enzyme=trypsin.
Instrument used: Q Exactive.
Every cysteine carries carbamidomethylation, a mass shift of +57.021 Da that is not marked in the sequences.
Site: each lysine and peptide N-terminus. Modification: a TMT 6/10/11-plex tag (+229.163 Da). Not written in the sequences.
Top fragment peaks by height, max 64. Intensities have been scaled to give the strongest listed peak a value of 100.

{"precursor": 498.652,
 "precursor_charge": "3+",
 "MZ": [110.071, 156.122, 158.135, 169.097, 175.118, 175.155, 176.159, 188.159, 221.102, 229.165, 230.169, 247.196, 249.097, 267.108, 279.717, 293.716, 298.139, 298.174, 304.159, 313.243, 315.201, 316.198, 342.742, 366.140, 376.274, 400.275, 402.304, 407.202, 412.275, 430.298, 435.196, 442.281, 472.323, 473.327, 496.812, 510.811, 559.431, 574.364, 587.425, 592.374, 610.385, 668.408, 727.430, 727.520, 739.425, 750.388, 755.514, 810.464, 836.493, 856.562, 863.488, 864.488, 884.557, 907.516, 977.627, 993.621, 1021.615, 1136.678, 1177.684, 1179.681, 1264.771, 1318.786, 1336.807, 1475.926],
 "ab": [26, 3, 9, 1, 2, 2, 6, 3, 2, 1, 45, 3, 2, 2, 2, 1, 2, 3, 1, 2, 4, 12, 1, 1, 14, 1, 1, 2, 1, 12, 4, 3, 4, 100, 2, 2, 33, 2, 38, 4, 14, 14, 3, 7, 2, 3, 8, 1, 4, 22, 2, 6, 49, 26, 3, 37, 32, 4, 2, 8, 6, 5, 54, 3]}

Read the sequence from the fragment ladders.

The precursor m/z of 498.652 at charge 3+ translates to a neutral mass of 1492.934 Da.

y-ion series, C-terminus onward, starting at 19.018 (water plus a proton):
y1 376.274: +357.256 = K(+229.16)
y2 473.327: +97.053 = P
y3 610.385: +137.058 = H
y4 739.425: +129.040 = E
y5 810.464: +71.039 = A
y6 907.516: +97.052 = P
Step from the last y ion to MH+: 586.43 = K(+229.16) with the terminal +229.16

b ions: N-terminus first, starting mass one proton (1.007):
b1 587.425: +586.418 = K(+229.16) with the terminal +229.16
b3 755.514: +168.089 = possibly A + P
b4 884.557: +129.043 = E
b5 1021.615: +137.058 = H
What is left from the last b ion to MH+ less water: 454.32 = possibly K(+229.16) + P

The peptide comes out as KPAEHPK, calculated mass 1492.933 Da.

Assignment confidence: very high, 99%
Assigned peaks:
376.274 y1 +K
473.327 y2 +P
610.385 y3 +H
739.425 y4 +E
810.464 y5 +A
907.516 y6 +P
587.425 b1 +K
342.742 b2^2+ +P
755.514 b3 +A
884.557 b4 +E
1021.615 b5 +H
592.374 y3-18
559.431 a1
727.520 a3
856.562 a4
993.621 a5
169.097 internal PA
249.097 internal EH-18
267.108 internal EH
298.139 internal PAE
435.196 internal PAEH
110.071 imm H
230.169 tag ion